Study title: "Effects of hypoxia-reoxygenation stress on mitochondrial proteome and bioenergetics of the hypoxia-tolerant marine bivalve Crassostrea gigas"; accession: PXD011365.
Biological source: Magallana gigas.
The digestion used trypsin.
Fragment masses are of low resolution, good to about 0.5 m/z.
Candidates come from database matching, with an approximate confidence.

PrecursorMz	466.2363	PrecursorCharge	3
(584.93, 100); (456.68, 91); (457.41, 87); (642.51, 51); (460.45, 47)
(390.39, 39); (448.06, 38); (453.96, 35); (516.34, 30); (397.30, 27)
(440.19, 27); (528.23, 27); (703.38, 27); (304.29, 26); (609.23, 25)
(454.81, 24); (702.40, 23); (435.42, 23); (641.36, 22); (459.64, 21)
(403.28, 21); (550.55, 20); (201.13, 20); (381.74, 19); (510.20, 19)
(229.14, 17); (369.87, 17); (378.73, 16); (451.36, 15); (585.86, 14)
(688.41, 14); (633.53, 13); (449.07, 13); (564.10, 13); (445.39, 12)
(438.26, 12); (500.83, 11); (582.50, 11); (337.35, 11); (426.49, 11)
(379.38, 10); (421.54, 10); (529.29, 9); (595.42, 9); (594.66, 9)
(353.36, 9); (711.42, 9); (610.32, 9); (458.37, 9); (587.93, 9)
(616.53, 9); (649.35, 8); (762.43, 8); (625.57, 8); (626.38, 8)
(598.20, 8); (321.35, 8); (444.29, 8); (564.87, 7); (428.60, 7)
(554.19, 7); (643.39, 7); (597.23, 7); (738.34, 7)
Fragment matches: 397.30 -> y3 +YSK, 528.23 -> y4 +M, 516.34 -> y8^2, 584.93 -> y9^2 +H, 390.39 -> y9^3, 642.51 -> y10^2 +D, 428.60 -> y10^3, 229.14 -> b2 +LD, 435.42 -> b7^2, 500.83 -> b8^2 +M, 582.50 -> b9^2 +Y, 201.13 -> a2, 378.73 -> y6^2 or b6^2, 641.36 -> y5 or b5, 460.45 -> precursor-H2O^3, 529.29 -> y4 iso1
Interpretation: LDHKFDLMYSK (prob. 98%)
Mods: none | Monoisotopic mass: 1395.6857 Da | Precursor mass error: +1.0 ppm | Matched intensity: 36% | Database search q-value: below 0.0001 | Measured neutral mass: 1395.687 Da | Order not fixed by the main ion series: K4-L7, S10-K11